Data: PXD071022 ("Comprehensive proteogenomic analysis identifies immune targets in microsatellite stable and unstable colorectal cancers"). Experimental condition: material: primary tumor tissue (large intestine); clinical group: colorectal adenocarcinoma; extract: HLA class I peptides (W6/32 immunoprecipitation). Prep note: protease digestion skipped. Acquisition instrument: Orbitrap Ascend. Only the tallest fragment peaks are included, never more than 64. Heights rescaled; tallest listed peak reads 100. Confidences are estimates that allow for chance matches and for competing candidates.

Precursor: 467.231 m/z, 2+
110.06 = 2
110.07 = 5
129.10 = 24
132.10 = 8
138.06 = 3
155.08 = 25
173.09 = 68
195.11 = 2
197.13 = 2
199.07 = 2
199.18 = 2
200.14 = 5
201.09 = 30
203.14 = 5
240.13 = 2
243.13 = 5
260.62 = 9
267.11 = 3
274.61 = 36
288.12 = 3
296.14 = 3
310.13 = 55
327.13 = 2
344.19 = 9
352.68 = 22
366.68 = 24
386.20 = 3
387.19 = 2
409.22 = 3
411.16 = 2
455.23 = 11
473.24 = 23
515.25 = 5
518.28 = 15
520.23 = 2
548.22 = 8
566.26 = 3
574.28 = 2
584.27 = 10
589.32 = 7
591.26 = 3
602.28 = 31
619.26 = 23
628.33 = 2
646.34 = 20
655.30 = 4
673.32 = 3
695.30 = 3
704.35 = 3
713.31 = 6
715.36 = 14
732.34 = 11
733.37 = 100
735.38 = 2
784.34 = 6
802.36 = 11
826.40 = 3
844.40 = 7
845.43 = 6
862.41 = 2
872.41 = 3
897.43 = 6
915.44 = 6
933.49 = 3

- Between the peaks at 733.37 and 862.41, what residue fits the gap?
  Gap: 129.04 | Match: glutamate (E) | Residue mass: 129.04

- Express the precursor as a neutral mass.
  The expression (m/z − 1.00728) × 2 evaluates to 932.447 Da.

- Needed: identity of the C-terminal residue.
  Leucine or isoleucine (L/I)

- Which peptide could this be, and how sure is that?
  {"AESGAKEEL": 0.99}

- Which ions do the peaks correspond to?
    733.37 y7
  173.09 a2
  201.09 b2
  646.34 y6
  518.28 y4
  715.36 y7-H2O
  802.36 b8
  344.19 int SGAK
  132.10 y1
  589.32 y5
  844.40 y8-H2O
  784.34 b8-H2O
  243.13 y2-H2O
  200.14 int AK
  655.30 b7-H2O
  673.32 b7
  288.12 b3
  386.20 int GAKE
  862.41 y8
  628.33 y6-H2O
  387.19 int KEE
  327.13 b4-H2O

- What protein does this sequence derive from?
  Myristoylated alanine-rich C-kinase substrate (MARCKS, P29966), residues 50 to 58.

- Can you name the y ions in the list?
  y1, y4, y5, y6, y7 and y8.

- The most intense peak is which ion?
  Peak m/z 733.37 -> y7: the last 7 residues (SGAKEEL), charge 1+.